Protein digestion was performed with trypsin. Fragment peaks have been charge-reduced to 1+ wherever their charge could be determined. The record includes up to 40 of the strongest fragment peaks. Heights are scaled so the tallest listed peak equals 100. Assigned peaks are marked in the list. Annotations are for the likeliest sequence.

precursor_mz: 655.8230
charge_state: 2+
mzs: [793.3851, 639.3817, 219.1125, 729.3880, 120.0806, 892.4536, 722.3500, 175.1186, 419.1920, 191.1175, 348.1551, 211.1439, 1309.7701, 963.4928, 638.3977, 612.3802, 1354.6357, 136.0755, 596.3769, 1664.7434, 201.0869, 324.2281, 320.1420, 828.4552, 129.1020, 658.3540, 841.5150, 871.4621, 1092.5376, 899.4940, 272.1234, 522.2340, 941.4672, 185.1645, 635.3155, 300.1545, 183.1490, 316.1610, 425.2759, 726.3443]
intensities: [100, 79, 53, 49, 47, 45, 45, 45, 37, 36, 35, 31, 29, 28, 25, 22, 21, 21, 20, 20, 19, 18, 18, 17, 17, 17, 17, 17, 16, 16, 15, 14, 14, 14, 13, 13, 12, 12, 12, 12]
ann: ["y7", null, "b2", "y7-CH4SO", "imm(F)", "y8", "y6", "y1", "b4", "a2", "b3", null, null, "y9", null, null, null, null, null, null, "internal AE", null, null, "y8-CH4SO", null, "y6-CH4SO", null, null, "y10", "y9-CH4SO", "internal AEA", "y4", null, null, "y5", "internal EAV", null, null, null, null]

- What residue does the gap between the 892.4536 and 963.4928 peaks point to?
  gap=71.0392; residue=alanine (A); residue mass=71.0371

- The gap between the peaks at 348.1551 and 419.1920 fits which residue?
  With a residue mass of 71.0371, alanine (A) matches the gap of 71.0369.

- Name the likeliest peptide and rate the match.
  FAEAVASLAM(ox)ER
Confidence: 99%

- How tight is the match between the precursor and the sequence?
  A theoretical m/z of 655.8241 puts the error at -1.7 ppm.

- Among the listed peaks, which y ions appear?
  y1, y4, y5, y6, y7, y8, y9 and y10.

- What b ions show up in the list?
  b2, b3 and b4.